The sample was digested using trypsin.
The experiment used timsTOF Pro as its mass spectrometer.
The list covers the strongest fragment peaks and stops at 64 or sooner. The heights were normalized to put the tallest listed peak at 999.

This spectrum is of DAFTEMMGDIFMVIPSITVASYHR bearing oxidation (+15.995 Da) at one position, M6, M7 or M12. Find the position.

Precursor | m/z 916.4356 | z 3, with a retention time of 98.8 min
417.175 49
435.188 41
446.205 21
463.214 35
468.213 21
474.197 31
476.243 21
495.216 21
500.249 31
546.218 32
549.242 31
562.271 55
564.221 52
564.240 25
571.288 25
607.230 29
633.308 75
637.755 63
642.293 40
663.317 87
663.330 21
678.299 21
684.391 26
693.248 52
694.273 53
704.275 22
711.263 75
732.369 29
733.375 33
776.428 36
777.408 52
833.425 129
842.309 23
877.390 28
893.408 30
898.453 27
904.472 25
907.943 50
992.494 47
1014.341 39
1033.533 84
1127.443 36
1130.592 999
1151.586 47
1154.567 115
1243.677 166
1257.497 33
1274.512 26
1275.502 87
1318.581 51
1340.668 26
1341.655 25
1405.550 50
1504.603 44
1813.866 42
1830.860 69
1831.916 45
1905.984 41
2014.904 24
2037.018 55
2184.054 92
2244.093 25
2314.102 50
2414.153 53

The residue carrying it is M6: DAFTEM(+15.99)MGDIFMVIPSITVASYHR. M6, not M7, is consistent with b6 at 711.263 and y18 at 2037.018. b6 at 711.263, y17 at 1905.984 and y18 at 2037.018 can be explained by M6 but not by M12.

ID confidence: very strong, 98%
Fragment matches:
417.175: b4-H2O
435.188: b4
546.218: b5-H2O
562.271: y4
564.221: b5
633.308: y5
693.248: b6-H2O
711.263: b6
732.369: y6
833.425: y7
842.309: b7
1014.341: b9
1033.533: y9
1127.443: b10
1130.592: y10
1243.677: y11
1274.512: b11
1405.550: b12
1504.603: b13
1831.916: y16-NH3
1905.984: y17
2037.018: y18
2184.054: y19
2414.153: y21
Probably mixed in: DQTFSVYSQLTVNDSK, 2+, precursor 916.44. Ions: y4 463.214, y6 663.330, y8 904.472, y10 1154.567, y12 1340.668